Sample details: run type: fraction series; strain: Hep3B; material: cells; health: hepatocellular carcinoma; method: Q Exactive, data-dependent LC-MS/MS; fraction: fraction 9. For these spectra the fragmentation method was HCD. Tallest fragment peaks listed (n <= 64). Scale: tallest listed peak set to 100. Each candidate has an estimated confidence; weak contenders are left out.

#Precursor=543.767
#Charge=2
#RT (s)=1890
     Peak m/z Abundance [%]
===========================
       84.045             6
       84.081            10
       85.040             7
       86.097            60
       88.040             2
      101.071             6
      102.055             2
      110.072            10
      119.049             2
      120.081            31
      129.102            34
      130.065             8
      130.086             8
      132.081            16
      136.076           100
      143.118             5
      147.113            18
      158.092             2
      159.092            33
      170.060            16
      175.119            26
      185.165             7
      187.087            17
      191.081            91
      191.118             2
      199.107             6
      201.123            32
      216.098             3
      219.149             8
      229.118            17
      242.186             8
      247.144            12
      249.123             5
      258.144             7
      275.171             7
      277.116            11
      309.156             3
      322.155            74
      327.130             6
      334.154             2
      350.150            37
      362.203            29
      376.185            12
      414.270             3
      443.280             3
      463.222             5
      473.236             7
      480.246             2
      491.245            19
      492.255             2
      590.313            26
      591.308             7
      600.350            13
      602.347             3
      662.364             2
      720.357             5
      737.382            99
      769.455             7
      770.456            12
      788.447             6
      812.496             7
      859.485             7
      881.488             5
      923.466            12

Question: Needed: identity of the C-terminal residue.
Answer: Lysine, written K.

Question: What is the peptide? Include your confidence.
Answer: YWFVESQK
Match confidence: very high

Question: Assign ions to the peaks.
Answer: imm(Y) (136.076), y6 (737.382), a2 (322.155), b2 (350.150), y1-H2O (129.102), imm(W) (159.092), internal-VE-CO (201.123), imm(F) (120.081), y3 (362.203), y5 (590.313), y4 (491.245), y1 (147.113), internal-VE (229.118), internal-FV (247.144), internal-FVE (376.185), y7 (923.466), imm(K-NH3) (84.081), y1-NH3 (130.086), internal-FV-CO (219.149), y2 (275.171), y2-NH3 (258.144), y4-H2O (473.236), imm(E-H2O) (84.045), imm(Q) (101.071), internal-FVES (463.222), y6-NH3 (720.357), internal-SQ (216.098), internal-WF (334.154), imm(E) (102.055)